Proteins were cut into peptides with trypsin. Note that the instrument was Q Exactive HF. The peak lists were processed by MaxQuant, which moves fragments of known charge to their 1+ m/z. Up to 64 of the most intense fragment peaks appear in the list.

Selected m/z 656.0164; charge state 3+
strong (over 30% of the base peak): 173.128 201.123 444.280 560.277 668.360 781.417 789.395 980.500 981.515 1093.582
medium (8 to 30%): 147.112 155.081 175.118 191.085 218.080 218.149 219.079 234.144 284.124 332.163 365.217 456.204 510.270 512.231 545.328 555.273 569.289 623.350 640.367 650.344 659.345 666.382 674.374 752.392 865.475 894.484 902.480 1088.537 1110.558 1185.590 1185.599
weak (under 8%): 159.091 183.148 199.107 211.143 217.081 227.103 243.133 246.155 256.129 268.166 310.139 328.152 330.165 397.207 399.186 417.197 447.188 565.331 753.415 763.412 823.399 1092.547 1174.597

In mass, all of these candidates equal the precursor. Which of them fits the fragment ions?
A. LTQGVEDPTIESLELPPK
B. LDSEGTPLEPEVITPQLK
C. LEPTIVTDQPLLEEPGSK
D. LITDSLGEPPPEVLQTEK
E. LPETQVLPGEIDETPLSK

E

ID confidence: very high, 99%
Peak annotations: 147.11 -> y1, 234.14 -> y2, 444.28 -> y4, 545.33 -> y5, 674.37 -> y6, 789.40 -> y7, 902.48 -> y8, 1088.54 -> y10, 1185.60 -> y11, 763.41 -> y14++, 211.14 -> b2, 569.29 -> b5, 668.36 -> b6, 183.15 -> a2, 640.37 -> a6, 650.34 -> parent-NH3+++, 268.17 -> internal LPG, 284.12 -> internal PGE, 310.14 -> internal PET-H2O, 328.15 -> internal PET, 397.21 -> internal LPGE, 456.20 -> internal PETQ, 512.23 -> internal PGEID, 555.27 -> internal PETQV